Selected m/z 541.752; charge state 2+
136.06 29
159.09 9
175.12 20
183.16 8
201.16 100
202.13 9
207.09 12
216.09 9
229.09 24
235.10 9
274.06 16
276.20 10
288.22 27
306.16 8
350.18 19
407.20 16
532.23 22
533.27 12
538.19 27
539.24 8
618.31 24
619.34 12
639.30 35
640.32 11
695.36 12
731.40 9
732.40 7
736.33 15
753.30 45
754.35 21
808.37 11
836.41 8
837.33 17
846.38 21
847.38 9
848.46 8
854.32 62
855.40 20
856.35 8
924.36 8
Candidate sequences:
#1 DLTNTMMTR: almost certain
Calculated mass: 1081.4896 Da
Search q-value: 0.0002
Source protein: Carbohydrate-selective porin OprB (Tery_4465, Q10WC2)
Protein positions: 272-280
Species: Trichodesmium erythraeum
Measured neutral mass: 1081.489 Da
Identified fragments:
175.12 → y1
276.20 → y2
407.20 → y3
538.19 → y4
639.30 → y5
753.30 → y6
854.32 → y7
229.09 → b2
736.33 → y6-NH3
836.41 → y7-H2O
837.33 → y7-NH3
201.16 → a2
539.24 → y4 isotope
640.32 → y5 isotope
754.35 → y6 isotope
855.40 → y7 isotope

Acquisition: The material is from Trichodesmium erythraeum IMS101. Experimental condition: strain: IMS101. Peptides were generated by digestion with trypsin. Data acquired on Orbitrap Fusion. Expect fragment mass errors of up to 0.5 m/z.